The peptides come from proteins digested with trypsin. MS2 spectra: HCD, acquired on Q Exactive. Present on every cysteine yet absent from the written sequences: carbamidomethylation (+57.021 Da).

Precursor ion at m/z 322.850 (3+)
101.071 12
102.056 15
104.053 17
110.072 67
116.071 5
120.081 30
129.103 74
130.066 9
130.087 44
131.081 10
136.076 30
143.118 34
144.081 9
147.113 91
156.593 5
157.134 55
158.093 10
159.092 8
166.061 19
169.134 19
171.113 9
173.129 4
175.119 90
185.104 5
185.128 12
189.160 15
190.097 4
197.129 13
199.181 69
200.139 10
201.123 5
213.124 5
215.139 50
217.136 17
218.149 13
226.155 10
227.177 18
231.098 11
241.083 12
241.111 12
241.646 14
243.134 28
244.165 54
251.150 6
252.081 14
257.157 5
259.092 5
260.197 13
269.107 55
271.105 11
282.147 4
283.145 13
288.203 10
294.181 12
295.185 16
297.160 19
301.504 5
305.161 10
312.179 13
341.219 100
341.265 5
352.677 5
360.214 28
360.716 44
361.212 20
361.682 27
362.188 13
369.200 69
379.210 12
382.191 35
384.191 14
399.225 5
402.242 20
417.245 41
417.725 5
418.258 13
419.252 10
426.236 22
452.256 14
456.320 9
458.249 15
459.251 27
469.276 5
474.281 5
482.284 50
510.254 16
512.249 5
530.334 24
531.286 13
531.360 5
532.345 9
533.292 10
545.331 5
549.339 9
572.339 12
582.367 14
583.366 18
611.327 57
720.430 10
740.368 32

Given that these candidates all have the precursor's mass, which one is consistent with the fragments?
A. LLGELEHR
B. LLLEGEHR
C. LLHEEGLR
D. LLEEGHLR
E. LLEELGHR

The answer is LLEELGHR, option E.

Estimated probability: 98%
Ions assigned:
m/z 102.056: E immonium
m/z 110.072: H immonium
m/z 156.593: y2++
m/z 158.093: y1-NH3+
m/z 175.119: y1+
m/z 185.104: y3++
m/z 199.181: a2+
m/z 227.177: b2+
m/z 241.646: y4++
m/z 297.160: y5-H2O++
m/z 312.179: y2+
m/z 361.682: y6-H2O++
m/z 369.200: y3+
m/z 482.284: y4+
m/z 611.327: y5+
m/z 740.368: y6+